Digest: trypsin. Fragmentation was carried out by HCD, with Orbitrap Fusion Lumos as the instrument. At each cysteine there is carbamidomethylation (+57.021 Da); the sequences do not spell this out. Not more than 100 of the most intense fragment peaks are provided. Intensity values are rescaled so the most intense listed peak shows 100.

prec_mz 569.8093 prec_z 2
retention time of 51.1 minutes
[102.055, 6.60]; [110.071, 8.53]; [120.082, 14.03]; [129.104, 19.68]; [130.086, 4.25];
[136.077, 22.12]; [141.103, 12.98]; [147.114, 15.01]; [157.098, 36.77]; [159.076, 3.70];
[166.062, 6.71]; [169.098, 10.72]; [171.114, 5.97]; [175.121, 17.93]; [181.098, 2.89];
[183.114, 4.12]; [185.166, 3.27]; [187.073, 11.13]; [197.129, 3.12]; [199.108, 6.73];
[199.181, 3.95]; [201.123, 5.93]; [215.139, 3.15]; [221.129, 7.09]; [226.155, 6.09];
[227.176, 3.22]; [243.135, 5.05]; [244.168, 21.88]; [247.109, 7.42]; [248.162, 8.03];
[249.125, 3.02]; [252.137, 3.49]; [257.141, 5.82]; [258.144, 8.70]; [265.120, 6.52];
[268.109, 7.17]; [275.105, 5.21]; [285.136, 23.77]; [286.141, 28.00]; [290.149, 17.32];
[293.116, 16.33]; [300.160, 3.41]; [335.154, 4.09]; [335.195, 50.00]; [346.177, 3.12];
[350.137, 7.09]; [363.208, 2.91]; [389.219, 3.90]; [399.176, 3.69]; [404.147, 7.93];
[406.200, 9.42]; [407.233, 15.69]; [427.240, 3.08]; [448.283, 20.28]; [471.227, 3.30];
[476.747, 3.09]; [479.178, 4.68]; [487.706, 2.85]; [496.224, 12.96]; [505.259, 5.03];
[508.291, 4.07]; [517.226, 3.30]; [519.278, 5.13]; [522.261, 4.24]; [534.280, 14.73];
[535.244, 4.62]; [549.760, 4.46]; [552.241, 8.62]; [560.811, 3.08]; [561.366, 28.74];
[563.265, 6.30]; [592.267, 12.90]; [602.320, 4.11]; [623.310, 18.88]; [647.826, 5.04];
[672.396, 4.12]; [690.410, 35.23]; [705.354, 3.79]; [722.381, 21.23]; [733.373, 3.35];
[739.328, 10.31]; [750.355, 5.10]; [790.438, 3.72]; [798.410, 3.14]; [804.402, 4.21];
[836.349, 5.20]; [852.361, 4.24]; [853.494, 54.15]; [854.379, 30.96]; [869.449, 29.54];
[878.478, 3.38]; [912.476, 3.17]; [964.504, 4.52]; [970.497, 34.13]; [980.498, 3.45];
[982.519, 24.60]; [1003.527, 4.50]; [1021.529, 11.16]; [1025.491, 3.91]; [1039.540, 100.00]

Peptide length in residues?
10 residues long.

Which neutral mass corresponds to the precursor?
M = (m/z − 1.00728) × 2 = 1137.604 Da.

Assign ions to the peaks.
147.114	y1
248.162	y2
335.195	y3
448.283	y4
561.366	y5
690.410	y6
427.240	y7(2+)
982.519	y8
1039.540	y9
157.098	b2
286.141	b3
130.086	y1-NH3
672.396	y6-H2O
964.504	y8-H2O
1021.529	y9-H2O
129.104	a2
258.144	a3
350.137	internal-GEY
406.200	internal-YQ(deam)L
479.178	internal-GEYQ(deam)
535.244	internal-EYQ(deam)L
102.055	immonium E
136.077	immonium Y

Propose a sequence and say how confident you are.
VGEYQ(deam)LISTK (0.99)

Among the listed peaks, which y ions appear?
y1, y2, y3, y4, y5, y6, y7, y8 and y9.